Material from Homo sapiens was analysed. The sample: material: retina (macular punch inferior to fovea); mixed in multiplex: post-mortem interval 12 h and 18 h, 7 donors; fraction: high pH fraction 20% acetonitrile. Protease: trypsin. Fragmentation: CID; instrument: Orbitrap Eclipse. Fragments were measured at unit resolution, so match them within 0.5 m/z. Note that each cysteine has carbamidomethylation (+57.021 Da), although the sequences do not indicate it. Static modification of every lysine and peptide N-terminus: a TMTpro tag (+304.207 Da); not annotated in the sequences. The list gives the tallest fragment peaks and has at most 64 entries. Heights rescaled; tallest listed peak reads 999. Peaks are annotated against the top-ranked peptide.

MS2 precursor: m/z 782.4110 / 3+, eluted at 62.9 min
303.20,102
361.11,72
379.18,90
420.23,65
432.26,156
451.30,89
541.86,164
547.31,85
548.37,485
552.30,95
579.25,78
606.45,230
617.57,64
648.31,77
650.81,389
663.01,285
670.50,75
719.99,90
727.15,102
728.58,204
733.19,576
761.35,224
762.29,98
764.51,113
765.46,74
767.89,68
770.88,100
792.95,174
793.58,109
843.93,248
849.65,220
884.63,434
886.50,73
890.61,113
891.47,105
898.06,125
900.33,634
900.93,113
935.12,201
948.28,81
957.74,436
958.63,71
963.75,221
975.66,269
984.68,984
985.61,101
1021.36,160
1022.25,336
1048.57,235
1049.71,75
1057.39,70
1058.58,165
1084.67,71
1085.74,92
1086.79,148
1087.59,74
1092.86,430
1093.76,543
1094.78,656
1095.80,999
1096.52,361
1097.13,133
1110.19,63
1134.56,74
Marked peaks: 303.20 is y2, 432.26 is y3, 547.31 is y4, 648.31 is y5, 761.35 is y6, 890.61 is y7, 1021.36 is y8, 1134.56 is y9, 963.75 is y13++, 420.23 is b1, 541.86 is b4++, 606.45 is b5++, 663.01 is b6++, 728.58 is b7++, 792.95 is b8++, 849.65 is b9++, 900.33 is b10++, 957.74 is b11++, 1022.25 is b12++, 762.29 is y6 iso1
Top candidate: DKTEELMELTDEQR
How sure: 99%
Next best: none
Mods: only the fixed ones | Cleavages seen: 10 of 13 | Taxon: Homo sapiens | Residues the ladder does not order: K2-E4, Q13-R14